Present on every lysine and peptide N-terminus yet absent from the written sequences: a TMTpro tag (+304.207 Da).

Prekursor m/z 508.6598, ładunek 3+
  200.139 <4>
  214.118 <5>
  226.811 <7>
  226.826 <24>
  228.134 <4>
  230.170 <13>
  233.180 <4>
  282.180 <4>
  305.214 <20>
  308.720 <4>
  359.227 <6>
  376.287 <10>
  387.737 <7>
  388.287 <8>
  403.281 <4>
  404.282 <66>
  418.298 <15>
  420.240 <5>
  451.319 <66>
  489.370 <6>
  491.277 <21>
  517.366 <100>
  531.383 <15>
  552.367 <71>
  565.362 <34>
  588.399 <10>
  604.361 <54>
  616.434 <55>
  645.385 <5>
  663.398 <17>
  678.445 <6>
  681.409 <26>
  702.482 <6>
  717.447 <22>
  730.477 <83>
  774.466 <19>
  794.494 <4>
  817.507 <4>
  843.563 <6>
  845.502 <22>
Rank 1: VIVNLETK
Estimated confidence: 0.99
Theoretical neutral mass: 1522.9580 Da | Taxon: Bdellovibrio bacteriovorus | Observed mass: 1522.958 Da
Explained peaks:
  200.139 <4> [NL-CO internal]
  214.118 <5> [VN internal]
  226.811 <7> [none]
  226.826 <24> [none]
  228.134 <4> [NL internal]
  230.170 <13> [none]
  233.180 <4> [none]
  282.180 <4> [none]
  305.214 <20> [intact tag]
  308.720 <4> [none]
  359.227 <6> [none]
  376.287 <10> [a1]
  387.737 <7> [none]
  388.287 <8> [none]
  403.281 <4> [none]
  404.282 <66> [b1]
  418.298 <15> [none]
  420.240 <5> [none]
  451.319 <66> [y1]
  489.370 <6> [a2]
  491.277 <21> [none]
  517.366 <100> [b2]
  531.383 <15> [none]
  552.367 <71> [y2]
  565.362 <34> [none]
  588.399 <10> [none]
  604.361 <54> [none]
  616.434 <55> [b3]
  645.385 <5> [none]
  663.398 <17> [y3-H2O]
  678.445 <6> [none]
  681.409 <26> [y3]
  702.482 <6> [a4]
  717.447 <22> [none]
  730.477 <83> [b4]
  774.466 <19> [none]
  794.494 <4> [y4]
  817.507 <4> [none]
  843.563 <6> [b5]
  845.502 <22> [none]

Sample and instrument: The material is from Bdellovibrio bacteriovorus HD100. Recorded for this sample: strain: HD100 and K-12 MG1655; material: cell pellet; genotype: wild type; medium: Ca/HEPES buffer. Proteins were subjected to digestion with trypsin. Spectra from Orbitrap Fusion Lumos.